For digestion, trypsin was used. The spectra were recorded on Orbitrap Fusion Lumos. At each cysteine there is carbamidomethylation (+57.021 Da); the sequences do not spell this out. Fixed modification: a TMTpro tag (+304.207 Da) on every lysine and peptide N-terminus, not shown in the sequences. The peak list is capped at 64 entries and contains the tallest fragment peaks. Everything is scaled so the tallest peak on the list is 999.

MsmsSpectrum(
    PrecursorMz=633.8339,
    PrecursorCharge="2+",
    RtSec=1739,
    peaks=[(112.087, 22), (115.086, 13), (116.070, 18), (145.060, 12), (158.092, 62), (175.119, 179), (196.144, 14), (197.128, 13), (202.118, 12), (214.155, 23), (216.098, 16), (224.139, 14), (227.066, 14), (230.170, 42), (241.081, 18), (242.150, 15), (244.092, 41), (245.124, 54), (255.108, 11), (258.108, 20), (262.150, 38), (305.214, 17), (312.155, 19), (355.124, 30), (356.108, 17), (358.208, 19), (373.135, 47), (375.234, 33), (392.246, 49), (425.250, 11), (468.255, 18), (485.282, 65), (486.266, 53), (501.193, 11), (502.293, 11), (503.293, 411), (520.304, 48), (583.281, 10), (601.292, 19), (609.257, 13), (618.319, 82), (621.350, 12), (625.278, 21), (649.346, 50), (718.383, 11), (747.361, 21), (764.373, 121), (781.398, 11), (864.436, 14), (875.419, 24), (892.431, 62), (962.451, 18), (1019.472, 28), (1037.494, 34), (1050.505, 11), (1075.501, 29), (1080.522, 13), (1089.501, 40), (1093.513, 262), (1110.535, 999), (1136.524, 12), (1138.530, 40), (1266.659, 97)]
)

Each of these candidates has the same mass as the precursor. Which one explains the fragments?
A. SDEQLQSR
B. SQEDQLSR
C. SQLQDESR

Candidate B: SQEDQLSR. Matches (b and y ions) = 6 for A, 12 for B and 6 for C.

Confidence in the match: confident, 99%
Assigned peaks: y1 at 175.12, y2 at 262.15, y3 at 375.23, y4 at 503.29, y5 at 618.32, y6 at 747.36, y7 at 875.42, b1 at 392.25, b2 at 520.30, b3 at 649.35, b4 at 764.37, b5 at 892.43, y1-NH3 at 158.09, y2-NH3 at 245.12, y3-NH3 at 358.21, y4-H2O at 485.28, y4-NH3 at 486.27, y5-NH3 at 601.29, b2-H2O at 502.29, a3 at 621.35, a5 at 864.44, precursor at 1266.66, int QED-H2O at 355.12, int QED at 373.14, int QEDQ at 501.19, R-NH3 immonium at 112.09, tag ion at 305.21